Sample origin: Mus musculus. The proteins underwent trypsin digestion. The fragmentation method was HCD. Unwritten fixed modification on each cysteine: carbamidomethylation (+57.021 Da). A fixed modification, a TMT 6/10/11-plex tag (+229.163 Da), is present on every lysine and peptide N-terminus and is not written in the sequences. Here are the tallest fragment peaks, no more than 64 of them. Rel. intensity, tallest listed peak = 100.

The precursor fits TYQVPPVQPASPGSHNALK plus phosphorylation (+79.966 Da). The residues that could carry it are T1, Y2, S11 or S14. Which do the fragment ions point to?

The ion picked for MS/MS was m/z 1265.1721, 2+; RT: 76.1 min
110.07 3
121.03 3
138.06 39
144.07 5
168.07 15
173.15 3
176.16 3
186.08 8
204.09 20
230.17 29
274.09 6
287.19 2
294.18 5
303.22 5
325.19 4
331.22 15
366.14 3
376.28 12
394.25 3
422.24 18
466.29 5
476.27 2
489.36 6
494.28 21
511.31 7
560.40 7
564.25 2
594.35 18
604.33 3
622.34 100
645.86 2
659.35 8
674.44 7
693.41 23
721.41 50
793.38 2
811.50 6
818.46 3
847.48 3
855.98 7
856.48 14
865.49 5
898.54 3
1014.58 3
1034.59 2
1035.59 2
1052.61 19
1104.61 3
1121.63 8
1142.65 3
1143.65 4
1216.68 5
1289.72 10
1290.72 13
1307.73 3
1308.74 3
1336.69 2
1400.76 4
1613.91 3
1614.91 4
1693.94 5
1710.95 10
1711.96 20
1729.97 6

Compatible with y6 at 898.54 and y8 at 1052.61: S11. Not compatible: S14. The observation of b2 at 494.28, b3 at 622.34 and b4 at 721.41 is consistent with S11 and inconsistent with Y2. The fragment evidence, b2 at 494.28, b3 at 622.34 and b4 at 721.41, agrees with S11 but not with T1. The location is S11: TYQVPPVQPAS[+79.9663]PGSHNALK.

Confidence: 99%
Labelled peaks:
| m/z | ion |
|---|---|
| 110.07 | Imm-H |
| 230.17 | intact tag |
| 294.18 | internal-VPP |
| 303.22 | a1 |
| 325.19 | internal-QVP |
| 331.22 | b1 |
| 376.28 | y1 |
| 422.24 | internal-QVPP |
| 466.29 | a2 |
| 476.27 | b2-H2O |
| 489.36 | y2 |
| 494.28 | b2 |
| 560.40 | y3 |
| 564.25 | internal-PGSHNA |
| 594.35 | a3 |
| 604.33 | b3-H2O |
| 622.34 | b3 |
| 674.44 | y4 |
| 693.41 | a4 |
| 721.41 | b4 |
| 811.50 | y5 |
| 818.46 | b5 |
| 855.98 | y15-H3PO4²⁺ |
| 898.54 | y6 |
| 1014.58 | b7 |
| 1034.59 | y8-H2O |
| 1035.59 | y8-H2O isotope |
| 1052.61 | y8 |
| 1121.63 | y9-H3PO4 |
| 1142.65 | b8 |
| 1143.65 | b8 isotope |
| 1289.72 | y11-H3PO4 |
| 1290.72 | y11-H3PO4 isotope |
| 1613.91 | y14-H3PO4 |
| 1614.91 | y14-H3PO4 isotope |
| 1710.95 | y15-H3PO4 |
| 1711.96 | y15-H3PO4 isotope |